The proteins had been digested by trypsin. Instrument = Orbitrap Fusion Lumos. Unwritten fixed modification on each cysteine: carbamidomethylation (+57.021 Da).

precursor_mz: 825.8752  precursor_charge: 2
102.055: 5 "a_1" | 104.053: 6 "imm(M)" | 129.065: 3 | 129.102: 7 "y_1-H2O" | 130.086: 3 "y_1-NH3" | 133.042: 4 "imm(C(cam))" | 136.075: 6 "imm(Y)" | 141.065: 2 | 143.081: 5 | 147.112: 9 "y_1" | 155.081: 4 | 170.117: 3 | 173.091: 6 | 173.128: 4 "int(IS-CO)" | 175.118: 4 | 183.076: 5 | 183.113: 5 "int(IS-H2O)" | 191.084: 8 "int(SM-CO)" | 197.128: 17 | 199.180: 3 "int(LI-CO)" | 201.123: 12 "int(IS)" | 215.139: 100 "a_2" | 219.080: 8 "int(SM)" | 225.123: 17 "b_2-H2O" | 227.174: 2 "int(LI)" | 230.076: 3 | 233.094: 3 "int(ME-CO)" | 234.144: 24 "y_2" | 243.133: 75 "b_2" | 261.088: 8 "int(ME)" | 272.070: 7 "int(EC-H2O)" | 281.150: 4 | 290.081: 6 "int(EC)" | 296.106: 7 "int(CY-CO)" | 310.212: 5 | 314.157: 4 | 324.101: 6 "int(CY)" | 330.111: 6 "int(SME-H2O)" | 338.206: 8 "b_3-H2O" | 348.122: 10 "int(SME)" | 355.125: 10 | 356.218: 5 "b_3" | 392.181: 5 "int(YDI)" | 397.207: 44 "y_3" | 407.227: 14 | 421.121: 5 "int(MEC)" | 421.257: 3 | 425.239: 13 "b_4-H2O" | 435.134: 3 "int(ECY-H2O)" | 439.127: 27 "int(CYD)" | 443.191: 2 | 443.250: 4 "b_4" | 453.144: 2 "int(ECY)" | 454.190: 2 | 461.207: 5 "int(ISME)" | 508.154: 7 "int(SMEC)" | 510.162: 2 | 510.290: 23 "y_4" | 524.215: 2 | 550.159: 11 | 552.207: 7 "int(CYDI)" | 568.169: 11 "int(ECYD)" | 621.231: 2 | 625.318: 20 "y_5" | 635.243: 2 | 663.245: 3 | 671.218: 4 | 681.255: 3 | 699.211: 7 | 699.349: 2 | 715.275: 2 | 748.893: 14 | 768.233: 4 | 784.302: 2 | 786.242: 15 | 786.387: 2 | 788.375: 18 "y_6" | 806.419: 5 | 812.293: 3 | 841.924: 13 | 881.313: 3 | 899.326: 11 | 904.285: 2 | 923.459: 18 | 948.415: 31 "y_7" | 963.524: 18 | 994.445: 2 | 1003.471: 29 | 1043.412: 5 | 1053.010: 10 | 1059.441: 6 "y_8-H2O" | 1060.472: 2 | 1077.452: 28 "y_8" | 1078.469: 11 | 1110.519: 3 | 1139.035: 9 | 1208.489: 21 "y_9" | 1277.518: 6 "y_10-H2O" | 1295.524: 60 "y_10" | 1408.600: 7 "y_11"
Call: ELISMECYDIYSK
Est. probability: 99%
Not ruled out: none
Share of listed intensity explained: 69%; Order taken from the database: E1-L2